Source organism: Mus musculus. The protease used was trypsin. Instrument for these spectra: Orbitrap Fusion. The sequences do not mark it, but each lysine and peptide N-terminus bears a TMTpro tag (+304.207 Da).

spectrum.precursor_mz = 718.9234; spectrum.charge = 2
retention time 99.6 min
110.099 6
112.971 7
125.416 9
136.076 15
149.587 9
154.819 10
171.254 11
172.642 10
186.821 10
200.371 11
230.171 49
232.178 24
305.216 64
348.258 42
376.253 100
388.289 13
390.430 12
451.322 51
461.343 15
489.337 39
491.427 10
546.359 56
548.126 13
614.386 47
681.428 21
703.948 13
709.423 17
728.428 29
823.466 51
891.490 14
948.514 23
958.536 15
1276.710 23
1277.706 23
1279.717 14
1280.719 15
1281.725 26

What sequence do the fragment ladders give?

For the precursor at m/z 718.9234 in charge state 2+, the neutral mass is 1435.832 Da.

y ladder, starting at 19.018 for water plus a proton, read from the C-terminus:
y1 451.322: +432.304 = K(+304.21)
y2 614.386: +163.064 = Y
y3 728.428: +114.042 = N
y4 891.490: +163.062 = Y
y5 948.514: +57.024 = G
From the final y ion to the whole peptide (MH+): 488.33 = maybe A + L/I, after taking off the terminal +304.21; order not shown

b fragments, read from the N-terminus, starting with one proton (1.007):
b1 376.253: +375.246 = A with the terminal +304.21
b2 489.337: +113.084 = L/I
b3 546.359: +57.022 = G
b4 709.423: +163.064 = Y
b5 823.466: +114.043 = N
The last b ion falls 595.36 short of MH+ minus water, which corresponds to maybe K(+304.21) + Y; order not shown

ALGYNYK, calculated mass 1435.832 Da, is the peptide that was matched. These steps cannot tell L from I.

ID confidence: near certain
Interpreted peaks: 376.253 [b1], 305.216 [cleaved tag], 546.359 [b3], 823.466 [b5], 451.322 [y1], 614.386 [y2], 348.258 [a1], 489.337 [b2], 728.428 [y3], 948.514 [y5], 681.428 [a4], 709.423 [b4], 136.076 [Imm-Y], 461.343 [a2], 891.490 [y4]